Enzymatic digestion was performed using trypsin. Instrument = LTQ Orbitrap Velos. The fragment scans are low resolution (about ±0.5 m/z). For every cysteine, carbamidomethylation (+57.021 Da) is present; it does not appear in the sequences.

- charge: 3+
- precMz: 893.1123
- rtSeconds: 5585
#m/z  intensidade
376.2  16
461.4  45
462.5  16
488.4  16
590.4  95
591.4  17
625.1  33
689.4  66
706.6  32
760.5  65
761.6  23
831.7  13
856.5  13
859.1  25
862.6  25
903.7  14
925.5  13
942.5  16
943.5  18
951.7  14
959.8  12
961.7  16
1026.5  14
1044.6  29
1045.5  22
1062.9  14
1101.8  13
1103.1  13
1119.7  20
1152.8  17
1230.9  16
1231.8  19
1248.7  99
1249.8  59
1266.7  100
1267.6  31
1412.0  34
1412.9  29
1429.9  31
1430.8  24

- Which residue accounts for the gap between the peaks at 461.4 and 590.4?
  Gap: 129.0 | Match: glutamate (E) | Residue mass: 129.0

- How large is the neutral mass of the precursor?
  First m/z − 1.00728, then × 3: 2676.315 Da.

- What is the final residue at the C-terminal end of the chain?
  The residue is lysine (K).

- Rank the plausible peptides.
  1. STLSVTCLVTGFYPDYIAVEWQK 99%

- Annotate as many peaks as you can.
  461.4 [y3+], 462.5 [y3+ isotope], 488.4 [b5+], 590.4 [y4+], 591.4 [y4+ isotope], 625.1 [b12-H2O++ or y10++], 689.4 [y5+], 706.6 [y11++], 760.5 [y6+], 761.6 [y6+ isotope], 856.5 [y7-NH3+], 859.1 [y14++], 862.6 [b8+], 943.5 [b9-H2O+], 959.8 [b17++], 961.7 [b9+], 1044.6 [b19++ or b10-H2O+], 1119.7 [b11+], 1231.8 [y10-NH3+], 1248.7 [y10+], 1249.8 [y10+ isotope], 1266.7 [b12+], 1267.6 [b12+ isotope], 1429.9 [b13+], 1430.8 [b13+ isotope]

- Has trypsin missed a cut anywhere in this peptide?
  No.

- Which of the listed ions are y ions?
  y3, y4, y5, y6, y10, y11 and y14.

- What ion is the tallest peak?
  That's b12+ at m/z 1266.7, in other words the first 12 residues (STLSVTCLVTGF), charge 1+.

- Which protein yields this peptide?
  Uncharacterized protein (A0AC11DIZ4), residues 211 to 233 (other genes whose proteins hold it: 2).